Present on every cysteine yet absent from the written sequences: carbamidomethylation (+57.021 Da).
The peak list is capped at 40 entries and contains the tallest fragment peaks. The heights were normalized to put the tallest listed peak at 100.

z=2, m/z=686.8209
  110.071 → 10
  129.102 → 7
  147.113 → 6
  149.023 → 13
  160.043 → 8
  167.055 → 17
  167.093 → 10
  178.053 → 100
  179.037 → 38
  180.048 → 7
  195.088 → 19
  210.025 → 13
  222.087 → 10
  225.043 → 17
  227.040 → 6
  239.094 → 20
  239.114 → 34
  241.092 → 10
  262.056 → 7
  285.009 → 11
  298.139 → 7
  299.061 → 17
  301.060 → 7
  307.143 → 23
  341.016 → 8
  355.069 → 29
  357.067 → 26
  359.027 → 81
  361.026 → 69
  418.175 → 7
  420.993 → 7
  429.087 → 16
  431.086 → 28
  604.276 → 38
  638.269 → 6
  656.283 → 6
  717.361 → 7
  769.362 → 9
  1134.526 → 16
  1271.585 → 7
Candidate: THGCSILPAECK
Confidence: 99%
Elemental formula: C56H93N17O19S2
Calculated mass: 1371.6275 Da
Precursor error: -0.2 ppm
Intensity explained: 24%
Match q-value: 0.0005
Taxon: Mus musculus
Residues the ladder does not order: G3-I6, P8-E10
Assigned peaks: 110.071 = imm H, 129.102 = y1-18, 147.113 = y1, 239.114 = b2, 298.139 = internal PAE, 307.143 = y2, 418.175 = y3-18, 604.276 = y5, 638.269 = b6-18, 656.283 = b6, 717.361 = y6, 769.362 = b7, 1134.526 = y10, 1271.585 = y11

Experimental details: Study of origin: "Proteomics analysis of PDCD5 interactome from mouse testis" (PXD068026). Sample origin: Mus musculus. Experimental condition: material: testis; genotype: wild type; extract: PDCD5 immunoprecipitate. The peptides result from digestion with trypsin. The instrument in this experiment was Q Exactive Plus. The software merged each recognised isotope cluster into one peak at charge 1.